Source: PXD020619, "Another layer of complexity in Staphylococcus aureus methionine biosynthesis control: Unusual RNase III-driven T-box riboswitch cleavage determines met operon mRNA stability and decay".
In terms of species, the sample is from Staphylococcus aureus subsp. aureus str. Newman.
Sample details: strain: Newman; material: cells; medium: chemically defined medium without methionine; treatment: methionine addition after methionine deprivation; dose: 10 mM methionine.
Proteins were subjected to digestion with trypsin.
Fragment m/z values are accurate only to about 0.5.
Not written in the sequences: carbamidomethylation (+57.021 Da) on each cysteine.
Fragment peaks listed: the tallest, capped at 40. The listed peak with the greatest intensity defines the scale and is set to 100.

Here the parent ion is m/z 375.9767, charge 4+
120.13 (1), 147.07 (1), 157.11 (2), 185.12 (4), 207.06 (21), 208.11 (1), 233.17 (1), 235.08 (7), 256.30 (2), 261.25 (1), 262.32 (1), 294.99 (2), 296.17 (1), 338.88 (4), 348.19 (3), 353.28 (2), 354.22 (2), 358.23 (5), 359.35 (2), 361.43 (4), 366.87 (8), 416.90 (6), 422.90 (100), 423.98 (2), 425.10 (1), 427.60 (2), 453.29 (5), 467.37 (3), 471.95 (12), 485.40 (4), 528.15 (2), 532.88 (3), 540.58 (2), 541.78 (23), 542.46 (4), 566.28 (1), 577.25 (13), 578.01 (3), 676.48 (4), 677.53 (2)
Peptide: SFLALDK(+8)ENAIK(+8)K(+8) - 0.99
Molecular formula: C49[13C]18H113N11[15N]6O20 | Calculated mass: 1499.8774 Da | Bonds covered: 5 of 12 | Protein: Glutamyl-tRNA(Gln) amidotransferase subunit A (gatA, A6QIC8) | Location: 42-54 | Species: Staphylococcus aureus
Annotation: a2+ at 207.06, b2+ at 235.08, b3+ at 348.19, y11+++ at 422.90, y12+++ at 471.95, y8++ at 485.40, y9++ at 541.78, y10++ at 577.25